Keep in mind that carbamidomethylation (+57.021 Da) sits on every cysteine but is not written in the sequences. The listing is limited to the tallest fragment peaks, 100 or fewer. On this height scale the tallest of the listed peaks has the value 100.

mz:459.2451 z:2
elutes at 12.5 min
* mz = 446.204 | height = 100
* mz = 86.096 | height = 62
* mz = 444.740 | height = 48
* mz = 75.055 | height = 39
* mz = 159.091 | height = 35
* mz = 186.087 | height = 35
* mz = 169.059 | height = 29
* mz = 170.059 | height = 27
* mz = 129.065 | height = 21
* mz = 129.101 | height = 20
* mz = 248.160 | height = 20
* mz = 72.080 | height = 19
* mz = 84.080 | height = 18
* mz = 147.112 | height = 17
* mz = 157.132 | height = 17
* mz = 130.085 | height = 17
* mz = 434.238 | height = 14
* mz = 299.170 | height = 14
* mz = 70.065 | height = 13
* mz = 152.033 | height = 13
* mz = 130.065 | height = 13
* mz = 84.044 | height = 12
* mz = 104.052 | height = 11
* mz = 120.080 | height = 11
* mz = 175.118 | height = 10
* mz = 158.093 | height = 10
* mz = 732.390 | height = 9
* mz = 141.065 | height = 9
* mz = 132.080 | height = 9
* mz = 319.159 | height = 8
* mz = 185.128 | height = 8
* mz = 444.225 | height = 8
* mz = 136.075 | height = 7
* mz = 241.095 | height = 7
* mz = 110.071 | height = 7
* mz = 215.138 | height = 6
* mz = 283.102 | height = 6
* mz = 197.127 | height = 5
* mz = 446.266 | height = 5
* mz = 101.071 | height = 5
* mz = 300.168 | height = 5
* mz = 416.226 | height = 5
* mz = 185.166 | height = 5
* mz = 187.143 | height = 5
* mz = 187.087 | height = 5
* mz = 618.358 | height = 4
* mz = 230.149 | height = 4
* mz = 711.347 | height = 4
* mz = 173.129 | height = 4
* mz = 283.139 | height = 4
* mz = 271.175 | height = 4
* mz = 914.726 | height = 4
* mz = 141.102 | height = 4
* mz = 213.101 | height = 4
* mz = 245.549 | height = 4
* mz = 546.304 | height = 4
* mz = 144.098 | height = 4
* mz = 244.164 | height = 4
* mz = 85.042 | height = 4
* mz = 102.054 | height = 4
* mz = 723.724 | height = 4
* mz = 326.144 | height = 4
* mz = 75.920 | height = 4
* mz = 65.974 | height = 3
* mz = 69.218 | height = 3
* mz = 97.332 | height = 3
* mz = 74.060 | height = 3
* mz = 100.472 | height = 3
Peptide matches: {"GQNALWTK": "99%"}
Modified residues: none | Chemical formula: C41H64N12O12 | Precursor error: -1.1 ppm | Cleavages seen: 5 of 7 | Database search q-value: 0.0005 | Precursor neutral mass: 916.476 Da
Ion assignments: 74.060 (immonium T); 84.044 (immonium Q-17); 84.080 (immonium K-17); 86.096 (immonium L/I); 101.071 (immonium Q); 129.101 (y1-18); 130.085 (y1-17); 147.112 (y1); 158.093 (a2); 159.091 (immonium W); 169.059 (b2-17); 186.087 (b2); 230.149 (y2-18); 248.160 (y2); 283.102 (b3-17); 299.170 (int(NAL)); 416.226 (y3-18); 434.238 (y3); 618.358 (y5)

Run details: The peptides come from proteins digested with trypsin. How were the spectra acquired? On Q Exactive, using HCD.